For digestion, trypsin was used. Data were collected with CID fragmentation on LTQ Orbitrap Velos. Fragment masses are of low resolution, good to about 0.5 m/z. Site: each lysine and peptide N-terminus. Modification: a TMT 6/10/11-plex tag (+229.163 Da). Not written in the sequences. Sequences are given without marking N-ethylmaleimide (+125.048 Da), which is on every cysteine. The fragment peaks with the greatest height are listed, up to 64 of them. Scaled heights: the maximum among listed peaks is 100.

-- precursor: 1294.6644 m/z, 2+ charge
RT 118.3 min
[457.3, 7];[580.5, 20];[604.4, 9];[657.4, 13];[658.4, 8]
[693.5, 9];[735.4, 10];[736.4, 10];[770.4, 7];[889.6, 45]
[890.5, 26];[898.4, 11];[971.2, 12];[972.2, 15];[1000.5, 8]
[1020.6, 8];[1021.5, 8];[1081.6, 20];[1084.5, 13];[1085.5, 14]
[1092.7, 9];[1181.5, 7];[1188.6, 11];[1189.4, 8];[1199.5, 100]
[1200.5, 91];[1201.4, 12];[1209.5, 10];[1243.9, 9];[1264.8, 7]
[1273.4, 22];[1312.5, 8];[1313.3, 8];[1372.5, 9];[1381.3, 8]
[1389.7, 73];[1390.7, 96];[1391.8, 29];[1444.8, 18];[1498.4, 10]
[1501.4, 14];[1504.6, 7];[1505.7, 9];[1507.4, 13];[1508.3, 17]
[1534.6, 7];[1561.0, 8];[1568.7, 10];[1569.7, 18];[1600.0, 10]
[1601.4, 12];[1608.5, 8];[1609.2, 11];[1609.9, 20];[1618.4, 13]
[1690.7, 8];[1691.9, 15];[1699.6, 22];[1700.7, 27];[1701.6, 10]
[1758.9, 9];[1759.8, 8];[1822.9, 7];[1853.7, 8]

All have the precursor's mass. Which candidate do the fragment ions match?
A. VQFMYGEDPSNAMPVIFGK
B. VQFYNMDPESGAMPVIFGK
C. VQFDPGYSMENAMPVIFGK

Choice A, VQFMYGEDPSNAMPVIFGK.

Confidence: 90%
Fragment annotation:
* 457.3 = b2
* 580.5 = y3
* 604.4 = b3
* 693.5 = y4
* 735.4 = b4
* 889.6 = y6
* 890.5 = y6 isotope
* 898.4 = b5
* 1020.6 = y7
* 1084.5 = b7
* 1181.5 = b8-H2O
* 1188.6 = y9-NH3
* 1199.5 = b8
* 1200.5 = b8 isotope
* 1389.7 = y11
* 1504.6 = y12
* 1568.7 = b12
* 1690.7 = y14
* 1699.6 = b13
* 1700.7 = b13 isotope
* 1853.7 = y15